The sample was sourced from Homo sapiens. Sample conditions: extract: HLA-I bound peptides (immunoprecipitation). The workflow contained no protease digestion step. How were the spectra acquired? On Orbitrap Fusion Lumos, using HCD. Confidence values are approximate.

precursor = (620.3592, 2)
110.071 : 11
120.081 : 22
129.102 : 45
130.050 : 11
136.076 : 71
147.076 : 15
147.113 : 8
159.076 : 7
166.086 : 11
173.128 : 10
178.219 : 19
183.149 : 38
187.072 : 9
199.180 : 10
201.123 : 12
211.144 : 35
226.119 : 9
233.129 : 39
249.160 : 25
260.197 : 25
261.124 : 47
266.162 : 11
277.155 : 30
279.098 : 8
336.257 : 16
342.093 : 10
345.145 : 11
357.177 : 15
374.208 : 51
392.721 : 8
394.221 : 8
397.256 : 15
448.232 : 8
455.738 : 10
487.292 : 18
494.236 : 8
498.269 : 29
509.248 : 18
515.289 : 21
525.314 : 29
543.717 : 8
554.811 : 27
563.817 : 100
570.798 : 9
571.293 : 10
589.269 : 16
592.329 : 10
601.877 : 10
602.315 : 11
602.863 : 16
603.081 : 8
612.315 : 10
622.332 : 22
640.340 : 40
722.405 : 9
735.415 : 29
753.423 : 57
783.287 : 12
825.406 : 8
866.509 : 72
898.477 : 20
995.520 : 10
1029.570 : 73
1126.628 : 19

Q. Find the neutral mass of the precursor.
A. Multiplying (m/z − 1.00728) by 2 gives a neutral mass of 1238.704 Da.

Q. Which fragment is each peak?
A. imm(H) (110.071) | imm(Y) (136.076) | a2 (183.149) | b2 (211.144) | int PY-28 (233.129) | int YL-28 (249.160) | y2 (260.197) | int PY (261.124) | int HK (266.162) | int YL (277.155) | int IDGA (357.177) | b3 (374.208) | int GAHK (394.221) | y3 (397.256) | b4 (487.292) | y9^2 (515.289) | y5 (525.314) | b10^2 (554.811) | y10^2 (563.817) | int PYLID (602.315) | y6-18 (622.332) | y6 (640.340) | y7-18 (735.415) | y7 (753.423) | y8 (866.509) | y9 (1029.570) | y10 (1126.628)

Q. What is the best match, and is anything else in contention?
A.
#1 LPYLIDGAHKI 0.99

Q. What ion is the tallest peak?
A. What appears at m/z 563.817 is y10^2, namely the last 10 residues (PYLIDGAHKI), charge 2+.

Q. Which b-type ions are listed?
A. b2, b3, b4 and b10.

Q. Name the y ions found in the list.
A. y2, y3, y5, y6, y7, y8, y9 and y10.